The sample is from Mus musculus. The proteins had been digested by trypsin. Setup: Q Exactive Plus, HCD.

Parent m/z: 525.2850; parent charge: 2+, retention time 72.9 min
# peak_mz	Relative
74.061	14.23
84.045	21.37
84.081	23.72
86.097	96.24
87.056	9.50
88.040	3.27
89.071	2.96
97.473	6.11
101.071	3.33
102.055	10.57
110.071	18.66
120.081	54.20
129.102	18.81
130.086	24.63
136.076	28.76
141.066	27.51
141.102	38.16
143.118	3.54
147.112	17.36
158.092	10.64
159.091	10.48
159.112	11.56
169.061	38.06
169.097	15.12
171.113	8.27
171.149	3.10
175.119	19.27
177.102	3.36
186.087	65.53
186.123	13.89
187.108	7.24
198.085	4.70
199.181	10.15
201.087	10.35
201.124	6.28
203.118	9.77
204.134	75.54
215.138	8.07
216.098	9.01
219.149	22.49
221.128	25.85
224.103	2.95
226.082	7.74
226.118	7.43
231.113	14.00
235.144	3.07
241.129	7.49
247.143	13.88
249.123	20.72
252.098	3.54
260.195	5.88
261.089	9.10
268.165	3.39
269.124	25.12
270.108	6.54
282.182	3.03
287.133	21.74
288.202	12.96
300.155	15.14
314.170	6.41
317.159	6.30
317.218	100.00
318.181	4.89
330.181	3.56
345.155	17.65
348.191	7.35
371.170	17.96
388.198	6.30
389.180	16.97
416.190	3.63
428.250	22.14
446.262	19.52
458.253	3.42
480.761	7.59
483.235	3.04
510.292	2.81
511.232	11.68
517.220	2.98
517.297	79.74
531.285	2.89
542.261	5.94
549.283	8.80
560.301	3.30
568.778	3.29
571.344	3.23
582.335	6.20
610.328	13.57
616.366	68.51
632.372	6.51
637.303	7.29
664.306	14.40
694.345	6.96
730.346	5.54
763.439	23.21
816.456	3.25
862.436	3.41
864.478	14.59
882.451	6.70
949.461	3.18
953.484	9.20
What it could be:
#1 ANTFVAELK[+57.0215] | leaning, 65%
#2 ANTFVAE[+57.0215]LK | doubtful, 10%
Precursor neutral mass: 1048.555 Da
Peak annotations for the leading candidate: T immonium 74.06, E-18 immonium 84.05, L/I immonium 86.10, N immonium 87.06, E immonium 102.06, F immonium 120.08, internal VA-28 143.12, a2 158.09, b2-17 169.06, internal VA 171.11, b2 186.09, y1-18 186.12, y1-17 187.11, internal NT-18 198.09, internal AE 201.09, y1 204.13, internal NT 216.10, internal FV-28 219.15, internal TF-28 221.13, internal TF-18 231.11, internal FV 247.14, internal TF 249.12, b3-18 269.12, b3-17 270.11, b3 287.13, internal VAE 300.16, internal AEL 314.17, y2 317.22, internal FVA 318.18, internal TFV-18 330.18, internal TFV 348.19, b4-18 416.19, y3-18 428.25, y3 446.26, y8-18^2 480.76, y4 517.30, y5 616.37, y6 763.44, y7 864.48